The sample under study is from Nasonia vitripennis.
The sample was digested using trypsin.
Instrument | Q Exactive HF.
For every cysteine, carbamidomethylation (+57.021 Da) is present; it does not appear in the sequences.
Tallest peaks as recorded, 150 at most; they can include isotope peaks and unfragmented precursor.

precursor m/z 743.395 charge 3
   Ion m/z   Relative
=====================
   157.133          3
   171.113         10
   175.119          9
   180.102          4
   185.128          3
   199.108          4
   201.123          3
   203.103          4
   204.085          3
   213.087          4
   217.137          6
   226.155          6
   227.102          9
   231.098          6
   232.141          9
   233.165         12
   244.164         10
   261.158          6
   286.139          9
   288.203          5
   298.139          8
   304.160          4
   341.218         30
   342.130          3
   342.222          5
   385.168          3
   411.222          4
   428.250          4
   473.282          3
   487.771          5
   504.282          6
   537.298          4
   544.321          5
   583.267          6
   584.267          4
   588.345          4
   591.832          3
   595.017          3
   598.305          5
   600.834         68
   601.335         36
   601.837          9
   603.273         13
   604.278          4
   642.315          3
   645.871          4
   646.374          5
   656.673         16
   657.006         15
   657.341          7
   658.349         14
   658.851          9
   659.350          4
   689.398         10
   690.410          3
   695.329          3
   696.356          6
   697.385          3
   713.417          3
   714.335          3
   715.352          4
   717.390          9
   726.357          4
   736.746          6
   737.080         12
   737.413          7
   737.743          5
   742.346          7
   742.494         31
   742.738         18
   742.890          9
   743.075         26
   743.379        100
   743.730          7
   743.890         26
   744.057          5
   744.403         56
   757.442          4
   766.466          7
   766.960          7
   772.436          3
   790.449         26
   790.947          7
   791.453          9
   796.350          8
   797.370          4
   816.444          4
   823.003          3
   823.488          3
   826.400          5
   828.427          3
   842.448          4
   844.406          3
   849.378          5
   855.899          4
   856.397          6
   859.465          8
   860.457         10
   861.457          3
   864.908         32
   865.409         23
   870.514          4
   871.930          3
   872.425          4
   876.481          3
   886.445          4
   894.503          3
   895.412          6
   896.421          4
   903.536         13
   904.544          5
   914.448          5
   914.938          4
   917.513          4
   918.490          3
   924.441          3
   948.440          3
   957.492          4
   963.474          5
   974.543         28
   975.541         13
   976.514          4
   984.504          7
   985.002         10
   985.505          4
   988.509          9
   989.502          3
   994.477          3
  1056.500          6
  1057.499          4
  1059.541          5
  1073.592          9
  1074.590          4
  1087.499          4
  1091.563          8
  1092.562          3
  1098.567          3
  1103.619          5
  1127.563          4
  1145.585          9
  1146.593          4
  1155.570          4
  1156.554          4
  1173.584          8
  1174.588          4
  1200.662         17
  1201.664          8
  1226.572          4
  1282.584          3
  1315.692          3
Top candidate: FLPKEDNPDVVGTVELKDGR
Probability correct: 0.90
Mods: none; Molecular formula: C98H158N26O33; Intensity explained: 16%; Organism: Nasonia vitripennis; Precursor neutral mass: 2227.163 Da
Peak labels:
y1+ 175.119
y2+ 232.141
y5+ 588.345
y6+ 717.390
y8+ 917.513
y9+ 974.543
y9++ 487.771
y10+ 1073.592
y10++ 537.298
y16++ 871.930
y18++ 984.504
y18+++ 656.673
b2+ 261.158
b7+ 844.406
b9+ 1056.500
b10+ 1155.570
y9-NH3+ 957.492
b7-H2O+ 826.400
b8-NH3+ 924.441
a2+ 233.165
y18+++ isotope 657.006
y18+++ 2nd isotope 657.341
y16++ isotope 872.425
y9+ isotope 975.541
y18++ isotope 985.002
y18++ 2nd isotope 985.505
b9+ isotope 1057.499
y10+ isotope 1074.590
Apparently also in the isolation window: ALQNAESEVAALNR/2 at m/z 743.39, with b2+ 185.128, y4+ 473.282, y5+ 544.321, y7+ 772.436, y8+ 859.465, y9+ 988.509, y10+ 1059.541, y11+ 1173.584